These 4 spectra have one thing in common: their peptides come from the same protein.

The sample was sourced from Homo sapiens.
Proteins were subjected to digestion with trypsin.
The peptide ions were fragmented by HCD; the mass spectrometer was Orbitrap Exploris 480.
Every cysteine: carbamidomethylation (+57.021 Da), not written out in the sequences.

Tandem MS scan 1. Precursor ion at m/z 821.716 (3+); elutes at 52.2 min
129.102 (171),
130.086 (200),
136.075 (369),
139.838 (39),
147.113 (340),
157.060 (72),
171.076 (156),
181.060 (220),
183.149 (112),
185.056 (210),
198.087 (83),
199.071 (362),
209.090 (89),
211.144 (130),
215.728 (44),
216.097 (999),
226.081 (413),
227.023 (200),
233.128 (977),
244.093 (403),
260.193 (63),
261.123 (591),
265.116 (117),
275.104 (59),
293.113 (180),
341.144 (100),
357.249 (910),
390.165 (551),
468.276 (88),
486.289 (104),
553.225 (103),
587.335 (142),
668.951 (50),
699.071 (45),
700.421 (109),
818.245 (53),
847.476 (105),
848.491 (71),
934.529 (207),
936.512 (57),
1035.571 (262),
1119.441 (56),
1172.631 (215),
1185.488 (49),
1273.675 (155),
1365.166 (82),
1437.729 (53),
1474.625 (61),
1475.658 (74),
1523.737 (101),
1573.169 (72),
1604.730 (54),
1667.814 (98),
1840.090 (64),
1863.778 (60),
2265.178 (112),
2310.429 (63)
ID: NEPYEYGSSYTHTSFLTEPLK (prob. 99%)
Explained peaks:
* 129.102 = y1-H2O+
* 130.086 = y1-NH3+
* 136.075 = imm(Y)
* 147.113 = y1+
* 183.149 = PL-CO internal
* 211.144 = PL internal
* 216.097 = a2+
* 226.081 = b2-H2O+
* 233.128 = PY-CO internal
* 244.093 = b2+
* 260.193 = y2+
* 261.123 = PY internal
* 265.116 = YT internal
* 275.104 = YE-H2O internal
* 293.113 = YE internal
* 341.144 = b3+
* 357.249 = y3+
* 390.165 = EPY internal
* 468.276 = y4-H2O+
* 486.289 = y4+
* 553.225 = PYEY internal
* 587.335 = y5+
* 700.421 = y6+
* 847.476 = y7+
* 934.529 = y8+
* 1035.571 = y9+
* 1172.631 = y10+
* 1273.675 = y11+
* 1667.814 = y15+

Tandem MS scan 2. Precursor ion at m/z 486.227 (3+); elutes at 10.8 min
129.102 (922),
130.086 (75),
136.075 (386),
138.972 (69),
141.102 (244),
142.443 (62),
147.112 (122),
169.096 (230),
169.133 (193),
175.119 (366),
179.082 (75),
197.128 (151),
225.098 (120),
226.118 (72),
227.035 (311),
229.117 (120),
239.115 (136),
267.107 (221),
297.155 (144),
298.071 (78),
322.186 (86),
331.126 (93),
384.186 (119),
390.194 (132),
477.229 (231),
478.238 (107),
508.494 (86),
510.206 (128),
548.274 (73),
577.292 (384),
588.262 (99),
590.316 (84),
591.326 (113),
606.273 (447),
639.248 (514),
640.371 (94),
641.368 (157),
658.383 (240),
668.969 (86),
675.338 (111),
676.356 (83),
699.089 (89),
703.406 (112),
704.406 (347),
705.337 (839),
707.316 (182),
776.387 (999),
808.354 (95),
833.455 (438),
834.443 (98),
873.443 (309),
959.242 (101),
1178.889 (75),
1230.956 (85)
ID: SHNGNELVESNEK (prob. 99%)
Explained peaks:
* 129.102 = y1-H2O+
* 130.086 = y1-NH3+
* 147.112 = y1+
* 225.098 = b2+
* 239.115 = y4++
* 331.126 = ESN internal
* 390.194 = y3+
* 477.229 = y4+
* 510.206 = b5+
* 588.262 = y5-H2O+
* 606.273 = y5+
* 639.248 = b6+
* 705.337 = y6+

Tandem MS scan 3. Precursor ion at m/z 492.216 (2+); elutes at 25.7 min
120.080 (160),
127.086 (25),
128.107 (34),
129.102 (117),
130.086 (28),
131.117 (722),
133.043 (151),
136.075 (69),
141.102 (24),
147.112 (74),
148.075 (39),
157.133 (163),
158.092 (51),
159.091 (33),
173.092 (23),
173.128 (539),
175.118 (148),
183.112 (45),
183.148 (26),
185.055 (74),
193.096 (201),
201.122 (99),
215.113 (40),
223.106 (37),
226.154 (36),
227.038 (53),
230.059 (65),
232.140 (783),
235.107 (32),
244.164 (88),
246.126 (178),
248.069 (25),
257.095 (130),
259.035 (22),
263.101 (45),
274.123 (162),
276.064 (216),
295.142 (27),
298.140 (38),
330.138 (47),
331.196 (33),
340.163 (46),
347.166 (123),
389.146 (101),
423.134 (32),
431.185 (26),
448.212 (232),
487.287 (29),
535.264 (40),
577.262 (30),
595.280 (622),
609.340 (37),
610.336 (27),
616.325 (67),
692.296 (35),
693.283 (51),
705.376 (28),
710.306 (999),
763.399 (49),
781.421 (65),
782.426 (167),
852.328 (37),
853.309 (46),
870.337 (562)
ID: LCDFTDGR (prob. 99%)
Explained peaks:
* 120.080 = imm(F)
* 133.043 = imm(C(cam))
* 158.092 = y1-NH3+
* 175.118 = y1+
* 215.113 = y2-NH3+
* 232.140 = y2+
* 235.107 = DF-CO internal
* 246.126 = a2+
* 248.069 = CD-CO internal
* 263.101 = DF internal
* 274.123 = b2+
* 276.064 = CD internal
* 330.138 = y3-NH3+
* 347.166 = y3+
* 389.146 = b3+
* 423.134 = CDF internal
* 431.185 = y4-NH3+
* 448.212 = y4+
* 595.280 = y5+
* 692.296 = y6-H2O+
* 693.283 = y6-NH3+
* 710.306 = y6+
* 852.328 = y7-H2O+
* 853.309 = y7-NH3+
* 870.337 = y7+

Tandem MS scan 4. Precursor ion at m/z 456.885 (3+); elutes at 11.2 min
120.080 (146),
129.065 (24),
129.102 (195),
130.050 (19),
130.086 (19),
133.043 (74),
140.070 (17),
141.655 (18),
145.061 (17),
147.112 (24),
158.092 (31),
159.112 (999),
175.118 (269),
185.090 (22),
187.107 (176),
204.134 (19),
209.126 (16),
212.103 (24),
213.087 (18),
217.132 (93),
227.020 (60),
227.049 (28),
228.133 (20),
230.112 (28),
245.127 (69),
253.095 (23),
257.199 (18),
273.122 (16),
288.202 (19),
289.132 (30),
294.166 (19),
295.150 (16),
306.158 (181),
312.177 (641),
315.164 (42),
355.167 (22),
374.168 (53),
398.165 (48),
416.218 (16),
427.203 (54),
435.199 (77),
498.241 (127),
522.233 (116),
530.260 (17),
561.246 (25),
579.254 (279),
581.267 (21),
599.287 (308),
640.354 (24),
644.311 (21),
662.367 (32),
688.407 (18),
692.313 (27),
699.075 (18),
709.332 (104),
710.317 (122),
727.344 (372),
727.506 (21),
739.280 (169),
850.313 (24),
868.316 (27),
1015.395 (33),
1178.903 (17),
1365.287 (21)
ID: KKPFECGSEMR (prob. 99%)
Explained peaks:
* 120.080 = imm(F)
* 129.102 = b2++
* 133.043 = imm(C(cam))
* 158.092 = y1-NH3+
* 175.118 = y1+
* 257.199 = b2+
* 289.132 = y2-NH3+
* 306.158 = y2+
* 374.168 = PFE internal
* 435.199 = y3+
* 522.233 = y4+
* 561.246 = y5-H2O+
* 579.254 = y5+
* 739.280 = y6+
* 850.313 = y7-H2O+
* 1015.395 = y8+

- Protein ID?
  Paternally-expressed gene 3 protein (PEG3, Q9GZU2).